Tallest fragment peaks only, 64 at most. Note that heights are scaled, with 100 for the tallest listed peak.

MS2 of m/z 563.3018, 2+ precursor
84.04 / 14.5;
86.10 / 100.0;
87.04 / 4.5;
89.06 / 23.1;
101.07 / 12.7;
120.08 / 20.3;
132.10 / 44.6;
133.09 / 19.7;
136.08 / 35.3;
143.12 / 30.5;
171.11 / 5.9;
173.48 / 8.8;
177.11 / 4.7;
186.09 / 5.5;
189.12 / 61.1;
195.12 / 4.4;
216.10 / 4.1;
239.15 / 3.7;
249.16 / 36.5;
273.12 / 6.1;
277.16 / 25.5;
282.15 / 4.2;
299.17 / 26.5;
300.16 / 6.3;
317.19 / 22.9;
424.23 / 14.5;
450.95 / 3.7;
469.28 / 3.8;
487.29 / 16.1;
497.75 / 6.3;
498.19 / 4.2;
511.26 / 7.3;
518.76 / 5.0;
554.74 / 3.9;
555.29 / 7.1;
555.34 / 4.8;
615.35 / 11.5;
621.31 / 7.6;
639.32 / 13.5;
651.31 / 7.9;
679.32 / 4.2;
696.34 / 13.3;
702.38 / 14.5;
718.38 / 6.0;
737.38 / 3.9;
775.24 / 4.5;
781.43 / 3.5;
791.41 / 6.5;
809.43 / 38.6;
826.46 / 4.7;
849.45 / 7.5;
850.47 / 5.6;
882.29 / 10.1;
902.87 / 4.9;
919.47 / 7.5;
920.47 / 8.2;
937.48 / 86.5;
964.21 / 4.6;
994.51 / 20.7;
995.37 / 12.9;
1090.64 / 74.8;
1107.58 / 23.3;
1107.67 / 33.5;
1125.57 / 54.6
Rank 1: YLFSQGLQGL
Confidence: 99%
Molecular formula: C53H80N12O15
Theoretical neutral mass: 1124.5866 Da
Bonds covered: 8 of 9
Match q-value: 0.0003
Protein: Centromere protein I (CENPI, Q92674)
Protein positions: 722-731
Observed mass: 1124.589 Da
Order taken from the database: Y1-L2
Labelled peaks:
84.04 / 14.5 (imm(Q-NH3));
86.10 / 100.0 (imm(L/I));
87.04 / 4.5 (none);
89.06 / 23.1 (none);
101.07 / 12.7 (imm(Q));
120.08 / 20.3 (imm(F));
132.10 / 44.6 (y1);
133.09 / 19.7 (none);
136.08 / 35.3 (imm(Y));
143.12 / 30.5 (none);
171.11 / 5.9 (y2-H2O);
173.48 / 8.8 (none);
177.11 / 4.7 (none);
186.09 / 5.5 (internal-QG);
189.12 / 61.1 (y2);
195.12 / 4.4 (none);
216.10 / 4.1 (internal-SQ);
239.15 / 3.7 (none);
249.16 / 36.5 (a2);
273.12 / 6.1 (internal-SQG);
277.16 / 25.5 (b2);
282.15 / 4.2 (none);
299.17 / 26.5 (y3-H2O);
300.16 / 6.3 (y3-NH3);
317.19 / 22.9 (y3);
424.23 / 14.5 (b3);
450.95 / 3.7 (none);
469.28 / 3.8 (none);
487.29 / 16.1 (y5);
497.75 / 6.3 (none);
498.19 / 4.2 (none);
511.26 / 7.3 (b4);
518.76 / 5.0 (none);
554.74 / 3.9 (none);
555.29 / 7.1 (none);
555.34 / 4.8 (none);
615.35 / 11.5 (y6);
621.31 / 7.6 (b5-H2O);
639.32 / 13.5 (b5);
651.31 / 7.9 (none);
679.32 / 4.2 (b6-NH3);
696.34 / 13.3 (b6);
702.38 / 14.5 (y7);
718.38 / 6.0 (none);
737.38 / 3.9 (none);
775.24 / 4.5 (none);
781.43 / 3.5 (a7);
791.41 / 6.5 (b7-H2O);
809.43 / 38.6 (b7);
826.46 / 4.7 (none);
849.45 / 7.5 (y8);
850.47 / 5.6 (none);
882.29 / 10.1 (none);
902.87 / 4.9 (none);
919.47 / 7.5 (b8-H2O);
920.47 / 8.2 (b8-NH3);
937.48 / 86.5 (b8);
964.21 / 4.6 (none);
994.51 / 20.7 (b9);
995.37 / 12.9 (none);
1090.64 / 74.8 (none);
1107.58 / 23.3 (none);
1107.67 / 33.5 (none);
1125.57 / 54.6 (none)

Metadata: Source species: Homo sapiens. The sample: run type: fraction series; strain: SK-N-MC expressing HLA-A*02:01; material: cells; health: Ewing sarcoma; treatment: untreated; extract: HLA class I peptides (bb7.2 immunoprecipitation); fraction: 3. Was there a digestion step? No, the peptides were measured without protease treatment. Instrument used: Orbitrap Fusion.